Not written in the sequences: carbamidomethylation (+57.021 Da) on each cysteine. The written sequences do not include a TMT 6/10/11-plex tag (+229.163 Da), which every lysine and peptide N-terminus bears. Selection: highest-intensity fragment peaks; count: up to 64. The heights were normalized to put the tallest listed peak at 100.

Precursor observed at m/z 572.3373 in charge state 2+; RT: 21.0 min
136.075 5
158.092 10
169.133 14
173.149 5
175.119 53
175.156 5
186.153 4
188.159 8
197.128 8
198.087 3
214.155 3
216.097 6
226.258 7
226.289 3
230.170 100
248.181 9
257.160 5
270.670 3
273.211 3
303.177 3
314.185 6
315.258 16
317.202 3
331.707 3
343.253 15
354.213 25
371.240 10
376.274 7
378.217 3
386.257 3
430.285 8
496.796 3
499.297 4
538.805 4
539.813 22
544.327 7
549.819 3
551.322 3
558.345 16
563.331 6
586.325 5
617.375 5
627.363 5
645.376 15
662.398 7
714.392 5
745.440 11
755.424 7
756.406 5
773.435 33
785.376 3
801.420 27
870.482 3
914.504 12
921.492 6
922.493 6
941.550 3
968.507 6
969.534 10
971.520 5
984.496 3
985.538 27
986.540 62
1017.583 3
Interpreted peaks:
- y_1-17, 158.092
- y_1, 175.119
- cleaved tag, 230.170
- y_2-17, 257.160
- a_1, 315.258
- b_1, 343.253
- y_3-17, 354.213
- y_3, 371.240
- b_2, 430.285
- y_4, 499.297
- b_3, 558.345
- parent-18^2+, 563.331
- y_5, 586.325
- b_4-18, 627.363
- b_4, 645.376
- y_6, 714.392
- a_5, 745.440
- b_5-18, 755.424
- b_5-17, 756.406
- b_5, 773.435
- y_7, 801.420
- b_6, 870.482
Sequence: ISQSQPVR [0.99]
Explained intensity: 55% | Cleavages seen: 7 of 7 | Source protein: E3 ubiquitin-protein ligase UBR5 (UBR5, O95071) | Position in protein: 1548-1555 | Neutral mass: 1142.660 Da | Order not shown by the fragments: none

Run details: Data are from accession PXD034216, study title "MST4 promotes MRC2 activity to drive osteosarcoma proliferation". The analysed material came from Homo sapiens. Experimental condition: strain: SaOS-2; material: osteosarcoma cells; tmt mix: MST4 overexpression and empty vector control, three replicates each. Enzyme: trypsin. How were the spectra acquired? On Orbitrap Fusion, using HCD.